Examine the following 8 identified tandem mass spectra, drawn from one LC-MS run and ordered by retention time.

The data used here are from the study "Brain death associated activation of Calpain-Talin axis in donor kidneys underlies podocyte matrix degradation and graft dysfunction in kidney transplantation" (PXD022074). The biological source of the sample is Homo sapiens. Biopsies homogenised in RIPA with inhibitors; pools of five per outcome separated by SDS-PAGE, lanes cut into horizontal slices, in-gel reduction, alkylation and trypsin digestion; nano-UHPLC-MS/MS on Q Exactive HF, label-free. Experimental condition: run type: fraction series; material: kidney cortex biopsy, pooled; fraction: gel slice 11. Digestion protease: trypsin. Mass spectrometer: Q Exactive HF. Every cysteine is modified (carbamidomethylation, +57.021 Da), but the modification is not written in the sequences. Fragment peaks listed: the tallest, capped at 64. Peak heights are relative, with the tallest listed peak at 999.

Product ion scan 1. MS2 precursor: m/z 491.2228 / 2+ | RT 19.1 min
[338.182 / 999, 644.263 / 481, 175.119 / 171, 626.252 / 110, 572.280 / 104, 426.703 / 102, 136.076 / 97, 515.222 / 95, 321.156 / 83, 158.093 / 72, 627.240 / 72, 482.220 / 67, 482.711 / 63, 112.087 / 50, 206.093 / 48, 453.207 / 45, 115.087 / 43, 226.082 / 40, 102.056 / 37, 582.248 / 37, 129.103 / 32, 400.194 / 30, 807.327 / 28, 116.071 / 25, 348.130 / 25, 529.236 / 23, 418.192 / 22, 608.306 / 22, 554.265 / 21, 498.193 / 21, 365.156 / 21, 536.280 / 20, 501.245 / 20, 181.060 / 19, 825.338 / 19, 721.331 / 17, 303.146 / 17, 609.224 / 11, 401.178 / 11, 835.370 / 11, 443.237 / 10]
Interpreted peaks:
ion	m/z
a1	102.056
immonium R-17	112.087
immonium Y	136.076
y1-17	158.093
y1	175.119
b2-18	226.082
y2-17	321.156
y2	338.182
b3	400.194
internal-RED	401.178
y6-17(2+)	418.192
y6(2+)	426.703
y3	453.207
precursor-18(2+)	482.220
precursor-17(2+)	482.711
a4	501.245
internal-NRED	515.222
b4	529.236
y4	582.248
b5-18	626.252
b5-17	627.240
b5	644.263
y5-17	721.331
b6	807.327
y6-17	835.370
Sequence: ENREDYR (confidence 0.99)
Explained intensity: 86%; Precursor neutral mass: 980.431 Da

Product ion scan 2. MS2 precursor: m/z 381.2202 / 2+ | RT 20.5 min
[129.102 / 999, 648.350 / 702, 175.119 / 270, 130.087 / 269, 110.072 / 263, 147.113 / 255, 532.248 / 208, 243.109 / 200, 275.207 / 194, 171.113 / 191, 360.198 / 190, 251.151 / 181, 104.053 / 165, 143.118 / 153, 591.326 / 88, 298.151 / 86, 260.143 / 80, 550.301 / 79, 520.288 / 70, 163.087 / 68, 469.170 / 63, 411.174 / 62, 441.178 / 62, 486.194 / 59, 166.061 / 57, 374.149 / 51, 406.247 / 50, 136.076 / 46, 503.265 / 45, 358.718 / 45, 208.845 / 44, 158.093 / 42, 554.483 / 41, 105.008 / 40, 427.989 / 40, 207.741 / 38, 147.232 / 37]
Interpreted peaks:
ion	m/z
immonium M	104.053
y1-18	129.102
y1-17	130.087
a2	143.118
y1	147.113
b2	171.113
internal-GAN	243.109
y2	275.207
internal-GANM	374.149
y3	406.247
y4-17	503.265
y4	520.288
y5	591.326
y6	648.350
Sequence: LGANMKK (confidence 0.99)
Explained intensity: 62%; Precursor neutral mass: 760.426 Da

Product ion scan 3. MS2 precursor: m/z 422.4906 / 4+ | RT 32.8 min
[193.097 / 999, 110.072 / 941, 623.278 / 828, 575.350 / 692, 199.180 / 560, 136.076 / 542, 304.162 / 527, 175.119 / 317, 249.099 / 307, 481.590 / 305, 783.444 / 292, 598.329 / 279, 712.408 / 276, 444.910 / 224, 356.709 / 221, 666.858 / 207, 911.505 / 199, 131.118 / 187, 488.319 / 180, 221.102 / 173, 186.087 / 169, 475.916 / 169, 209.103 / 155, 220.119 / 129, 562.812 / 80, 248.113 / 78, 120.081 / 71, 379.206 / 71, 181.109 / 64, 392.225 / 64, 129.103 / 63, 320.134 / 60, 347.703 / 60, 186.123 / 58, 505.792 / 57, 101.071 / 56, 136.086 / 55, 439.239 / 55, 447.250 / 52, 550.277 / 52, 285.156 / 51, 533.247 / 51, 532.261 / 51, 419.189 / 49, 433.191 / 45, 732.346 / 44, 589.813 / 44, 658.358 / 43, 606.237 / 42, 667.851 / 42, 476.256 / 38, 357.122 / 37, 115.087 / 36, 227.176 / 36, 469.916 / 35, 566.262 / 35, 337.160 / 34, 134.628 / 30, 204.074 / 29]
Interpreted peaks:
ion	m/z
immonium Q	101.071
immonium H	110.072
y1	175.119
internal-HA-28	181.109
internal-AN	186.087
a2	199.180
internal-HA	209.103
b2	227.176
internal-ANV	285.156
internal-QHA	337.160
y6-18(2+)	347.703
y6(2+)	356.709
internal-IQH	379.206
y7(2+)	392.225
y12(3+)	444.910
y8-18(2+)	447.250
y4	488.319
y9(2+)	505.792
y10(2+)	562.812
y5	575.350
y11-17(2+)	589.813
y11(2+)	598.329
y12(2+)	666.858
y6	712.408
y7	783.444
y8	911.505
Sequence: LIQHANVQAHSSLIR (confidence 0.99)
Explained intensity: 51%; Precursor neutral mass: 1685.933 Da

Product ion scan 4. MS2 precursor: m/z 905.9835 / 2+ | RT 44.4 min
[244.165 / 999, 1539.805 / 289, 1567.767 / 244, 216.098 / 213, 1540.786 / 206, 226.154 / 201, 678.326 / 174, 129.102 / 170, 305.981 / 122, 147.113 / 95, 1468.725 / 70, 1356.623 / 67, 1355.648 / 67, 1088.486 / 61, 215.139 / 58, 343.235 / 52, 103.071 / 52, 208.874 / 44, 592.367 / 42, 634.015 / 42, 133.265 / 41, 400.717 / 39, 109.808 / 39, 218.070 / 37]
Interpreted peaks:
ion	m/z
y1-18	129.102
y1	147.113
a2	215.139
y2-18	226.154
y2	244.165
y3	343.235
b13(2+)	678.326
b10	1088.486
b13	1355.648
b14	1468.725
Sequence: LEGEDSARETPIGLVPK (confidence 0.90)
Explained intensity: 57%; Precursor neutral mass: 1809.952 Da

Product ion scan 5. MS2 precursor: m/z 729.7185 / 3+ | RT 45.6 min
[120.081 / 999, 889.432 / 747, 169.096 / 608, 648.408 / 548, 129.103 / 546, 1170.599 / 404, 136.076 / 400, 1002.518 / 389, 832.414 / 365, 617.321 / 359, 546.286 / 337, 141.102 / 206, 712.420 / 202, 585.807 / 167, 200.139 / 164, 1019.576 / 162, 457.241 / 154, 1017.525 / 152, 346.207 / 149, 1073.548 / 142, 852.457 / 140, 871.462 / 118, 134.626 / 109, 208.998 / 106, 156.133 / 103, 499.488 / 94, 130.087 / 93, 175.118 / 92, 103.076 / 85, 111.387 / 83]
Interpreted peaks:
ion	m/z
immonium F	120.081
y1-18	129.103
y1-17	130.087
internal-PA-28	141.102
internal-PA	169.096
a2	200.139
y3	346.207
y4-18	457.241
y5	546.286
y12(2+)	585.807
y6	617.321
y8	832.414
b8-18	852.457
y9	889.432
y10	1002.518
b9	1017.525
y11	1073.548
y12	1170.599
Sequence: NLKEQGVTFPAIGSQAAEQAK (confidence 0.90)
Explained intensity: 74%; Precursor neutral mass: 2186.134 Da

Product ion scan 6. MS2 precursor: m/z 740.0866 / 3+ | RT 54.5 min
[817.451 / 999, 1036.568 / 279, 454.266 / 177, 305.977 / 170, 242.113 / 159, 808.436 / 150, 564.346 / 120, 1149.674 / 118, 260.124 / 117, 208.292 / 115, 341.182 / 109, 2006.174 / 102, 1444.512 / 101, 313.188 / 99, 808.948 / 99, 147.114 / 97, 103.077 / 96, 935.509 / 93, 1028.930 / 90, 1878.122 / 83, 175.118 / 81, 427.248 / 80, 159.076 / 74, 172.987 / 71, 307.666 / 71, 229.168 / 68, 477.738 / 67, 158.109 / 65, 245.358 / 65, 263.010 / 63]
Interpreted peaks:
ion	m/z
b2	159.076
y1	175.118
b3-18	242.113
b3	260.124
b4-18	341.182
b5-18	454.266
y4	564.346
y14-18(2+)	808.436
y14-17(2+)	808.948
y14(2+)	817.451
y8	1036.568
y9	1149.674
Sequence: TGTVLIPGTTQLTQKDILYR (confidence 0.90)
Explained intensity: 61%; Precursor neutral mass: 2217.238 Da

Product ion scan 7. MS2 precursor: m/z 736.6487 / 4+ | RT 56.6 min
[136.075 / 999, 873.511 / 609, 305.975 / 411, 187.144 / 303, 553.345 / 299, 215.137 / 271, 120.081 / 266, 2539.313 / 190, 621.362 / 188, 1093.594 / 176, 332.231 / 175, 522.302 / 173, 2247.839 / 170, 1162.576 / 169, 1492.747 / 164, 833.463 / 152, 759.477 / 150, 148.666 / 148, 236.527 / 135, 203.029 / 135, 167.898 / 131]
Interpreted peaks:
ion	m/z
immonium F	120.081
immonium Y	136.075
a2	187.144
b2	215.137
y3	332.231
b5	522.302
b6	621.362
y7	759.477
b8	833.463
y9	873.511
y11	1093.594
Sequence: TLIGHVPDQREIISFGSGYGGNSLLGKK (confidence 0.90)
Explained intensity: 64%; Precursor neutral mass: 2942.566 Da

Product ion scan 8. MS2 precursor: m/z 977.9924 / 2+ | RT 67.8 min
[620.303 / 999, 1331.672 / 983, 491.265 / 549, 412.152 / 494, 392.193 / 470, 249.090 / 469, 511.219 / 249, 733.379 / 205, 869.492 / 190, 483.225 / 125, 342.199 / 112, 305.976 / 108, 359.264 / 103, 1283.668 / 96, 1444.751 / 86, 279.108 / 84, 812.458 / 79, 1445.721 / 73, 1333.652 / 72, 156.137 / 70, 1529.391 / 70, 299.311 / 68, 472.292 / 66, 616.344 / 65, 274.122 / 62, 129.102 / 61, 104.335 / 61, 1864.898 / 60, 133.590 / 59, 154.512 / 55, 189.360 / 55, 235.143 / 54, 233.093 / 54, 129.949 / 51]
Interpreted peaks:
ion	m/z
b2	249.090
b3	412.152
y4	472.292
a4	483.225
b4	511.219
y6	616.344
y8	812.458
y9	869.492
y13	1331.672
y14	1444.751
Sequence: TM[Oxidation]YVLPFSMGPVGSPLSR (confidence 0.90)
Explained intensity: 43%; Precursor neutral mass: 1953.970 Da